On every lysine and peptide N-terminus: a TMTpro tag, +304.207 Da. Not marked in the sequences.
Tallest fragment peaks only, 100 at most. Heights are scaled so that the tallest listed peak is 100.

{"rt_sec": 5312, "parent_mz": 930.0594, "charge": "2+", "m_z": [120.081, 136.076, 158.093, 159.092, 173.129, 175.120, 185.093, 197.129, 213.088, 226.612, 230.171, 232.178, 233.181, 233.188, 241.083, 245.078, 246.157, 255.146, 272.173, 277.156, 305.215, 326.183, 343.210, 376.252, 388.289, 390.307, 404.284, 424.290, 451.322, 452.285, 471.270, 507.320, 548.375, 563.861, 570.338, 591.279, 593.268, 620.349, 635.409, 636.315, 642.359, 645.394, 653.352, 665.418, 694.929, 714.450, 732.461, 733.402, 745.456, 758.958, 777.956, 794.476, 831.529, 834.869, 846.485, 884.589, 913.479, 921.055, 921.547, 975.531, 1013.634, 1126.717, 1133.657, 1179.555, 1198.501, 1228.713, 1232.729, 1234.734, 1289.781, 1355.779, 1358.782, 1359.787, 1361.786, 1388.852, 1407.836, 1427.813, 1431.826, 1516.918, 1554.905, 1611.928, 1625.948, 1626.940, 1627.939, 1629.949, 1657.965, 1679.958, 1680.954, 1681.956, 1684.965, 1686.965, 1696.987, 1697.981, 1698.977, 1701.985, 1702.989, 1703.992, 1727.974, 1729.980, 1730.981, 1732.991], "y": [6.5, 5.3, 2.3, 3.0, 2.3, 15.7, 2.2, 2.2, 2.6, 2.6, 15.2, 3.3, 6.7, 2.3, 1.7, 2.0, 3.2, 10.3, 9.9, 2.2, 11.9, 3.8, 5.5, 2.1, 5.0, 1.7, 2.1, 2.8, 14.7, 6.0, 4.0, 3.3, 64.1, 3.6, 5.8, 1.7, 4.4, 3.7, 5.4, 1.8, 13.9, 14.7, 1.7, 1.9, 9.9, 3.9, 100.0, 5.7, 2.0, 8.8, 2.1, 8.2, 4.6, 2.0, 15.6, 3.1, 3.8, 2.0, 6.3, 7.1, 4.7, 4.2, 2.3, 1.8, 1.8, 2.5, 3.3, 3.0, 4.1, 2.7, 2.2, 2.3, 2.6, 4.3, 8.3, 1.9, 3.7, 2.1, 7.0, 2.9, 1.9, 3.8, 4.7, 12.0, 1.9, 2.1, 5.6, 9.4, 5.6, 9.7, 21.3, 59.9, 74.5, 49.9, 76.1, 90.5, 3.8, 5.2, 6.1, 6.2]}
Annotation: 175.120 -> y1 | 272.173 -> y2 | 343.210 -> y3 | 471.270 -> y4 | 570.338 -> y5 | 733.402 -> y6 | 846.485 -> y7 | 975.531 -> y8 | 1407.836 -> y9 | 452.285 -> b1 | 884.589 -> b2 | 1013.634 -> b3 | 1126.717 -> b4 | 1289.781 -> b5 | 645.394 -> b5²⁺ | 1388.852 -> b6 | 694.929 -> b6²⁺ | 1516.918 -> b7 | 758.958 -> b7²⁺ | 794.476 -> b8²⁺ | 158.093 -> y1-NH3 | 255.146 -> y2-NH3 | 326.183 -> y3-NH3 | 424.290 -> a1 | 921.055 -> precursor-H2O²⁺ | 921.547 -> precursor-NH3²⁺ | 120.081 -> immonium F | 136.076 -> immonium Y | 305.215 -> tag ion
Suggested sequence: FKEIYVQAPR, probability 99%
Modified residues: only the fixed ones
Elemental formula: C75[13C]14H141N17[15N]4O21
Monoisotopic mass: 1858.0962 Da
Precursor error: +4.3 ppm
Intensity explained: 20%
Bonds covered: 9 of 9
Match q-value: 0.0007
Species: Mus musculus
Measured neutral mass: 1858.104 Da

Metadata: The sample is from Mus musculus. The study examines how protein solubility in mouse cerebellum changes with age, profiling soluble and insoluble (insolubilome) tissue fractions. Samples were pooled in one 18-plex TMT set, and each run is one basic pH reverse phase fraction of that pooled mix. Sample conditions: run type: fraction series; material: cerebellum; fraction: 30. The peptides come from proteins digested with trypsin. The peptide ions were fragmented by HCD; the mass spectrometer was Orbitrap Exploris 480.